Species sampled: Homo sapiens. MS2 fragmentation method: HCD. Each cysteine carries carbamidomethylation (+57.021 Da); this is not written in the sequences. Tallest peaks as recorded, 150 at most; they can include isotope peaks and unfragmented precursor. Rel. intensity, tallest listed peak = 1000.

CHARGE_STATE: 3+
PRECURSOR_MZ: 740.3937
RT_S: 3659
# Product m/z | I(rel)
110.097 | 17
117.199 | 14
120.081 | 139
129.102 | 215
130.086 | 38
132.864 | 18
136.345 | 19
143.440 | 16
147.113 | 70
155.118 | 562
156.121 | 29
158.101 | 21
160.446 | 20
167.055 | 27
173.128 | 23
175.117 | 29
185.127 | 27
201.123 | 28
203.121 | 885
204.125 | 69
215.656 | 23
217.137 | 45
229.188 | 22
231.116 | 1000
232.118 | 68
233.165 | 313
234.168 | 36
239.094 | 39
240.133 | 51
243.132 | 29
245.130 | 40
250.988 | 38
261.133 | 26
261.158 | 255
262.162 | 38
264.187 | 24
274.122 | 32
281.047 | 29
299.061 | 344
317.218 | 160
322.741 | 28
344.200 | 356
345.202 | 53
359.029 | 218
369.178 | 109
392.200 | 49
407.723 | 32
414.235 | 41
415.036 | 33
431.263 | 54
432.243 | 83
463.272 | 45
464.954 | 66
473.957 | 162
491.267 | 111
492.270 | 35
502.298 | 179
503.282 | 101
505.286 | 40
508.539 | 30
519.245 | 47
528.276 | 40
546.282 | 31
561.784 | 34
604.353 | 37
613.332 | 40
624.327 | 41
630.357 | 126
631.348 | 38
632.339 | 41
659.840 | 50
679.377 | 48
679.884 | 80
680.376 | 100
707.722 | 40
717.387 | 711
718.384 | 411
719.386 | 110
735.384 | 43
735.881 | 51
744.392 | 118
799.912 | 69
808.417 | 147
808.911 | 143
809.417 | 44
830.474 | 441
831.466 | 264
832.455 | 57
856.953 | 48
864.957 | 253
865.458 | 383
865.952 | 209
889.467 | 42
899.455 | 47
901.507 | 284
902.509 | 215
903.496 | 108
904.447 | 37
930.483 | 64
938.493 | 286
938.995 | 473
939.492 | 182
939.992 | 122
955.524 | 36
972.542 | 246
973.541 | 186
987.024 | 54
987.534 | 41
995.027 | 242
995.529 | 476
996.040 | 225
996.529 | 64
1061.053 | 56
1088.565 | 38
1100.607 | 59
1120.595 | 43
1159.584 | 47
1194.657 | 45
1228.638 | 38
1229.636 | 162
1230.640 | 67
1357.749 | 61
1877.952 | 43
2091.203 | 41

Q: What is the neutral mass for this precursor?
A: Computed: 2218.159 Da. Method: (m/z − 1.00728) × 3.

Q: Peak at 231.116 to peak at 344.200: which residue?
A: With a residue mass of 113.084, leucine or isoleucine (L/I) matches the gap of 113.084.

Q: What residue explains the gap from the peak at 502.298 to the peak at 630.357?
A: With a residue mass of 128.059, glutamine (Q) matches the gap of 128.059.

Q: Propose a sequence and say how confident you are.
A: VMLFLEEKEQAALSQANGIK 99%

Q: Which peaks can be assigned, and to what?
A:
147.113 y1
317.218 y3
431.263 y4
502.298 y5
630.357 y6
717.387 y7
830.474 y8
901.507 y9
972.542 y10
1100.607 y11
1229.636 y12
1357.749 y13
679.377 y13++
808.417 y15++
864.957 y16++
938.493 y17++
995.027 y18++
231.116 b2
344.200 b3
491.267 b4
604.353 b5
624.327 b10++
659.840 b11++
129.102 y1-H2O
130.086 y1-NH3
414.235 y4-NH3
613.332 y6-NH3
955.524 y10-NH3
735.384 y14-NH3++
799.912 y15-NH3++
203.121 a2
463.272 a4
173.128 internal LS-CO
185.127 internal AL
201.123 internal LS
217.137 internal ML-CO
233.165 internal LF-CO
243.132 internal LE
245.130 internal ML
261.158 internal LF
392.200 internal MLF
505.286 internal MLFL
519.245 internal FLEE
120.081 imm. F
204.125 a2 isotope
232.118 b2 isotope
234.168 internal LF-CO isotope
262.162 internal LF isotope
345.202 b3 isotope
492.270 b4 isotope
718.384 y7 isotope
719.386 y7 2nd isotope
735.881 y14-NH3++ isotope
865.458 y16++ isotope
865.952 y16++ 2nd isotope
902.509 y9 isotope
938.995 y17++ isotope
939.492 y17++ 2nd isotope
939.992 y17++ 3rd isotope
973.541 y10 isotope
995.529 y18++ isotope
1230.640 y12 isotope

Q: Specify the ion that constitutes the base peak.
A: mz=231.116; ion=b2; description=the first 2 residues (VM), charge 1+

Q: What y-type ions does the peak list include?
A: y1, y3, y4, y5, y6, y7, y8, y9, y10, y11, y12, y13, y15, y16, y17 and y18.